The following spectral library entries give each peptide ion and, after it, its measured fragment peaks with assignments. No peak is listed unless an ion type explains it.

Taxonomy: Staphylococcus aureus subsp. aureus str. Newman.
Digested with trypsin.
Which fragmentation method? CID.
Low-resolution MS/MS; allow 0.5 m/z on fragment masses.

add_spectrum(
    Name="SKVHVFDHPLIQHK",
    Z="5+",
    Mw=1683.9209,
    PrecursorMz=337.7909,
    peakList={368.39: (1.000, "y6(2+)"), 407.46: (0.162, "b7(2+)"), 452.45: (0.175, "b4"), 475.94: (0.764, "b8(2+)"), 494.38: (0.124, "y8(2+)"), 568.00: (0.125, "y9(2+)")}
)
Assignment confidence: 98%